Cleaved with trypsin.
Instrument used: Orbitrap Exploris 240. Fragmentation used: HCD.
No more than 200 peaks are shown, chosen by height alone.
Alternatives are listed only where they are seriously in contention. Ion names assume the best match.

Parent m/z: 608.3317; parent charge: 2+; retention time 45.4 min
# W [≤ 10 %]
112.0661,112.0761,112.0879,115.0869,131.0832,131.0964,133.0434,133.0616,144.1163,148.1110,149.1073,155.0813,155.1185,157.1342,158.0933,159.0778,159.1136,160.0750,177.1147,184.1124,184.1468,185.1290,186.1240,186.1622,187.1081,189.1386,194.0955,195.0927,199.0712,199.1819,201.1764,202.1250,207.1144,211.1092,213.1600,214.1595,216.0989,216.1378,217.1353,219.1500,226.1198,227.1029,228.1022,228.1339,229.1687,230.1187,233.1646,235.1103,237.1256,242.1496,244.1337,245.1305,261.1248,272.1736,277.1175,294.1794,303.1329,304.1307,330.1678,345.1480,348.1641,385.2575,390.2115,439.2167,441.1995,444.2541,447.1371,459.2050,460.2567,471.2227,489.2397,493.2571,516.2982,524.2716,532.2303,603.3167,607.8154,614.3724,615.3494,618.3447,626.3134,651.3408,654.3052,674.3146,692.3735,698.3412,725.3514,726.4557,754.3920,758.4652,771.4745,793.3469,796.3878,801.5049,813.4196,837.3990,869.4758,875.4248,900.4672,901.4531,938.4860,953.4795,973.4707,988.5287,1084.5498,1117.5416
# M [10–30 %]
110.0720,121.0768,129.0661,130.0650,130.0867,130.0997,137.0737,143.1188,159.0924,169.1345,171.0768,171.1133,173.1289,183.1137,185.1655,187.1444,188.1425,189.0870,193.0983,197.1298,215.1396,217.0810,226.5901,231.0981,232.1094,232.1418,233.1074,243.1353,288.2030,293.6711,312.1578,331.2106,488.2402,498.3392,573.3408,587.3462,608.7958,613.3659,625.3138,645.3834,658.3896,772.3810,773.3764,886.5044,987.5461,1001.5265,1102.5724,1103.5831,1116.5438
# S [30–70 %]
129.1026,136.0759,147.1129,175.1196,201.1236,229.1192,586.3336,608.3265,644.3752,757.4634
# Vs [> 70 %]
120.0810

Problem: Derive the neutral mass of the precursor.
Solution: The calculation (m/z − 1.00728) × 2 returns 1214.649 Da.

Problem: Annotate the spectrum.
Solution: y1 +R (175.1196), y2 +G (232.1418), y3 +V (331.2106), y4 +E (460.2567), y5 +L (573.3408), y6 +A (644.3752), y7 +L (757.4634), y8 +E (886.5044), y9 +T (987.5461), y10 +D (1102.5724), b2 +ID (229.1192), b3 +T (330.1678), y1-NH3 (158.0933), y8-NH3 (869.4758), b2-H2O (211.1092), b3-H2O (312.1578), b4-H2O (441.1995), a2 (201.1236), immonium R-NH3 (112.0879), a2 M+1 (202.1250), y6 M+1 (645.3834), y7 M+1 (758.4652), y10 M+1 (1103.5831)

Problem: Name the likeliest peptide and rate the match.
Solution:
- IDTELALEVGR, secure, 99%
Likely co-fragmented peptide: TDDDLAAEVLR (2+), giving b2 (217.0810), y2 (288.2030), b4 (447.1371), y6 (658.3896), y7 (771.4745), y9 (1001.5265)